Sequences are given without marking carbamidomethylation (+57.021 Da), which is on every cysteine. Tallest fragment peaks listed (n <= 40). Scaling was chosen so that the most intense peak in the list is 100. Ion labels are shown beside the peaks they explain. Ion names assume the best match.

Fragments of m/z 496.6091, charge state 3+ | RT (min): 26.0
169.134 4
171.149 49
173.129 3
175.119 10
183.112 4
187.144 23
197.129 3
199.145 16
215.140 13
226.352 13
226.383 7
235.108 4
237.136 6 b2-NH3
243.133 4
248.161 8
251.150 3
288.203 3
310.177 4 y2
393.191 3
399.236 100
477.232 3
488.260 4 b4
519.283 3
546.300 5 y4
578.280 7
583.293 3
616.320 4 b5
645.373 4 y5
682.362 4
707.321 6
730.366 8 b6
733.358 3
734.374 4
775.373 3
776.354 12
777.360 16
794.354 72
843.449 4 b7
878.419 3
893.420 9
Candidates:
- RPFSQNLVHVYK | 0.90
Modified residues: none; Molecular formula: C69H106N20O17; Calculated mass: 1486.8045 Da; Precursor mass error: +0.7 ppm; Explained intensity: 8%; Protein: Neurobeachin-like protein 2 (NBEAL2, Q6ZNJ1)

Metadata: Sample species: Homo sapiens. Conditions of this sample: strain: MCF7; material: cells; extract: pan-14-3-3 immunoprecipitation. Digestion of the proteins employed trypsin. These are HCD spectra acquired on Orbitrap Exploris 480.